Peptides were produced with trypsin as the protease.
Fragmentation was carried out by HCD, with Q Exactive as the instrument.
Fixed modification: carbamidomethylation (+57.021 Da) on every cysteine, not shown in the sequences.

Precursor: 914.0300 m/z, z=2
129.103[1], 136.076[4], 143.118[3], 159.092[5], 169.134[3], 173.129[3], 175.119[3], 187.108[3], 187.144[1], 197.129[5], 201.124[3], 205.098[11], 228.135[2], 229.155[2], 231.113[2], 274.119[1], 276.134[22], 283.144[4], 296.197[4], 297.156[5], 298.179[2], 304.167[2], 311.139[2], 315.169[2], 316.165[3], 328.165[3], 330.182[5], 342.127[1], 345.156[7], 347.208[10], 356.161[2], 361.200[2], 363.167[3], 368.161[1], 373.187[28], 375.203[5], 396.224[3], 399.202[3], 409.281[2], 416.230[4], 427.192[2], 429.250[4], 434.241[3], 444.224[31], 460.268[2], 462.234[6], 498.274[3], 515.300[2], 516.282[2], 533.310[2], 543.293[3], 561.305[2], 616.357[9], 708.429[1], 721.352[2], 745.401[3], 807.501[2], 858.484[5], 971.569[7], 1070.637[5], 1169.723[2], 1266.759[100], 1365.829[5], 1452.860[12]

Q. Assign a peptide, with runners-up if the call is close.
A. FGAVSVPVVILEGVVWR
How sure: 99%

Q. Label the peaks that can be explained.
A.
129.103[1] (none), 136.076[4] (none), 143.118[3] (none), 159.092[5] (W immonium), 169.134[3] (internal VP-CO), 173.129[3] (none), 175.119[3] (y1), 187.108[3] (internal VS), 187.144[1] (none), 197.129[5] (internal VP), 201.124[3] (none), 205.098[11] (b2), 228.135[2] (internal GAV), 229.155[2] (none), 231.113[2] (none), 274.119[1] (none), 276.134[22] (b3), 283.144[4] (none), 296.197[4] (internal VPV), 297.156[5] (none), 298.179[2] (none), 304.167[2] (none), 311.139[2] (none), 315.169[2] (internal GAVS), 316.165[3] (none), 328.165[3] (none), 330.182[5] (none), 342.127[1] (none), 345.156[7] (none), 347.208[10] (a4), 356.161[2] (none), 361.200[2] (y2), 363.167[3] (none), 368.161[1] (none), 373.187[28] (none), 375.203[5] (b4), 396.224[3] (none), 399.202[3] (none), 409.281[2] (internal PVVI), 416.230[4] (none), 427.192[2] (none), 429.250[4] (none), 434.241[3] (a5), 444.224[31] (b5-H2O), 460.268[2] (y3), 462.234[6] (b5), 498.274[3] (none), 515.300[2] (none), 516.282[2] (none), 533.310[2] (a6), 543.293[3] (b6-H2O), 561.305[2] (b6), 616.357[9] (y5), 708.429[1] (none), 721.352[2] (none), 745.401[3] (y6), 807.501[2] (none), 858.484[5] (y7), 971.569[7] (y8), 1070.637[5] (y9), 1169.723[2] (none), 1266.759[100] (y11), 1365.829[5] (y12), 1452.860[12] (y13)

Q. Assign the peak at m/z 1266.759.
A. The peak at m/z 1266.759 is the ion y11, which here means the last 11 residues (PVVILEGVVWR), charge 1+.

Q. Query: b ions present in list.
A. b2, b3, b4, b5 and b6.

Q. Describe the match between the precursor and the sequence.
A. The expected m/z is 914.0300, making the error 0.0 ppm.

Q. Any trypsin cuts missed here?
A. Missed cleavages: none.